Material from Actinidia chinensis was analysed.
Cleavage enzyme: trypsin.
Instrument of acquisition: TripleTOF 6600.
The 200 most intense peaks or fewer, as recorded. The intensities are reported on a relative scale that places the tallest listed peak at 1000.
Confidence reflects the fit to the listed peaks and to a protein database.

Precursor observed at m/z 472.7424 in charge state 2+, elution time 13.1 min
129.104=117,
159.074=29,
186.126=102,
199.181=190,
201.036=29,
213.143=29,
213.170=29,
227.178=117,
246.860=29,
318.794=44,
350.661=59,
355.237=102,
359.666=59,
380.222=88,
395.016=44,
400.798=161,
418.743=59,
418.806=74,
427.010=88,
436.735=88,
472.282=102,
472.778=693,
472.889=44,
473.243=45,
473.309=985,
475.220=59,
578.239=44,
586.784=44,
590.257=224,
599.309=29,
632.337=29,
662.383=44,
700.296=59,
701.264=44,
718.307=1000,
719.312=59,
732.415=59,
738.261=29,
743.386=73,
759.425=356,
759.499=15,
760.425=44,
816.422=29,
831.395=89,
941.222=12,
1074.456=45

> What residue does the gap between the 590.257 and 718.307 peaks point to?
Delta = 128.050; match: glutamine (Q) (residue mass 128.059).

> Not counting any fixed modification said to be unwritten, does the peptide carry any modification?
No reportable modification.

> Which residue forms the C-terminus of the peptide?
R, arginine.

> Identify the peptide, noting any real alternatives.
  IIQDEGNR | 0.99

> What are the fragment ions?
y4 (475.220); y5 (590.257); y6 (718.307); y6 2+ (359.666); y7 (831.395); b2 (227.178); b3 (355.237); b5 (599.309); y6-H2O (700.296); y6-H2O 2+ (350.661); a2 (199.181); y6 iso1 (719.312)

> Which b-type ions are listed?
b2, b3 and b5.

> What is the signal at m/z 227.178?
m/z 227.178 is assigned as b2, that is, the first 2 residues (II), charge 1+.